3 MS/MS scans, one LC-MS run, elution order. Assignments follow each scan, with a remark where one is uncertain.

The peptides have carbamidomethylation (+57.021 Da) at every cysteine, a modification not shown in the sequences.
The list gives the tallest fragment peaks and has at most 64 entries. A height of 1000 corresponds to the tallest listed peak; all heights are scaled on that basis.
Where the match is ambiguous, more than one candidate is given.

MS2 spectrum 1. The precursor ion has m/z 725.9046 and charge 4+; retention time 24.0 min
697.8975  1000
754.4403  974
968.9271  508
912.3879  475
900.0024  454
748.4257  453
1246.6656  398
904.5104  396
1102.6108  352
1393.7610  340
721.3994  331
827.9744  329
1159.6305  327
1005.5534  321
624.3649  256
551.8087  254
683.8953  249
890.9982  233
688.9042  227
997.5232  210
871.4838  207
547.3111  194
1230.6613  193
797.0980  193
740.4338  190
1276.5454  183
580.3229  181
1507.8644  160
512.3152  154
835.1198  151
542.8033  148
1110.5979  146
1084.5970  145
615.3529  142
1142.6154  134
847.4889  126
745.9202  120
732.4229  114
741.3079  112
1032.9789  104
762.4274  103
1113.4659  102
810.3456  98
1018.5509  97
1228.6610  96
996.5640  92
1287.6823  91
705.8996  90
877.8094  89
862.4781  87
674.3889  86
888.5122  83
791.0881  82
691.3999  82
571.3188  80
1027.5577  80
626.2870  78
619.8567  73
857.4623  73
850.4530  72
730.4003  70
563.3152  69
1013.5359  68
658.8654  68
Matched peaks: no ion series assigned
Match: none found

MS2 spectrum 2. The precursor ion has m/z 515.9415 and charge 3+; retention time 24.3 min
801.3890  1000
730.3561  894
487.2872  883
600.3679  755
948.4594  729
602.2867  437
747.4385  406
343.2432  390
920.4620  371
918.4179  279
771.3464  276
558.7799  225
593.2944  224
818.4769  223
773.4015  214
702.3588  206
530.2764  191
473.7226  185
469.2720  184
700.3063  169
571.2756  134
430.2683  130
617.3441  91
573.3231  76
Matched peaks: 430.2683: y4 | 487.2872: y5 +G | 600.3679: y6 +L | 747.4385: y7 +F | 818.4769: y8 +A | 473.7226: b8^2 | 530.2764: b9^2 +L | 558.7799: b10^2 +G | 602.2867: b11^2 +S | 469.2720: y5-H2O | 593.2944: b11-H2O^2
Match: M(ox)RE(-h2o)IAEAFLGSPVK
Match confidence: 0.20
Other candidates: M(ox)REIAE(-h2o)AFLGSPVK, probability 0.20; something else, probability 0.60
The doubt is over which residue is modified.

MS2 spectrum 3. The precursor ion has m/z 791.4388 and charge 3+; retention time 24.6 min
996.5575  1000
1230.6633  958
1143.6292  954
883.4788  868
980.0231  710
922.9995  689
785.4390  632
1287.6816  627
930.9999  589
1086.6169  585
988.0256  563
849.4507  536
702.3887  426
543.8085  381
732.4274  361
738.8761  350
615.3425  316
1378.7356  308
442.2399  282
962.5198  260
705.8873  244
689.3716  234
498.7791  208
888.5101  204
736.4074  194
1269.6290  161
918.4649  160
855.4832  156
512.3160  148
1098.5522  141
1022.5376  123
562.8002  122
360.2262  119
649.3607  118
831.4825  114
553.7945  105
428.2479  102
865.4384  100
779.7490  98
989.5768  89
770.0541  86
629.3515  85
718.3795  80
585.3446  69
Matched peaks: 360.2262: y4 | 615.3425: y7 +GPT | 702.3887: y8 +S | 849.4507: y9 +F | 962.5198: y10 +I | 930.9999: y18^2 | 988.0256: y19^2 +N | 512.3160: b5 | 705.8873: b13^2 | 785.4390: precursor-H2O^3
Match: VGLKNP(ox)NRPIASFIFSGPTGVGK
Match confidence: 0.20
Other candidates: VGLKNPNRP(ox)IASFIFSGPTGVGK, probability 0.20; something else, probability 0.60
The doubt is over which residue is modified.

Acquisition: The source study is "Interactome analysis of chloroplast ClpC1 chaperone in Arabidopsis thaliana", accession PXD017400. Organism(s): Arabidopsis thaliana. Conditions of this sample: material: rosette leaf, StrepTactin affinity eluate. Digestion: trypsin. Measurements were performed with Q Exactive as the instrument.